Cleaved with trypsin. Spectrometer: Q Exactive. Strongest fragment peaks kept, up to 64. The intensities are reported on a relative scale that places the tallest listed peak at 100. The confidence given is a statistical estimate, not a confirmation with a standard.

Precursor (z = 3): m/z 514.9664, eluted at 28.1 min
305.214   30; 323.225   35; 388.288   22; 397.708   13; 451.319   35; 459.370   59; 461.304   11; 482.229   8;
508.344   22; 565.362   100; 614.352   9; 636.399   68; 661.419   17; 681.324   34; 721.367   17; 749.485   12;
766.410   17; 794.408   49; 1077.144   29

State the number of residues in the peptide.
13 residues.

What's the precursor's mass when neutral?
The expression (m/z − 1.00728) × 3 evaluates to 1541.877 Da.

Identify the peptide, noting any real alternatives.
RMGHAGAIIAGGK(+304.21) [confident]

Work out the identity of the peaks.
cleaved tag	305.214
b8++	397.708
y1	451.319
b4	482.229
y2	508.344
y3	565.362
y4	636.399
b7	681.324
y5	749.485
a8	766.410
b8	794.408

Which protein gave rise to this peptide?
Succinate--CoA ligase [ADP/GDP-forming] subunit alpha, mitochondrial (SUCLG1, P53597), residues 296 to 308.

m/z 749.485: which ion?
The peak at m/z 749.485 is y5: the last 5 residues (IAGGK), charge 1+.

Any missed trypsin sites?
1 missed, following R1.

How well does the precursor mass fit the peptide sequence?
Expected m/z 514.9668; deviation -0.7 ppm.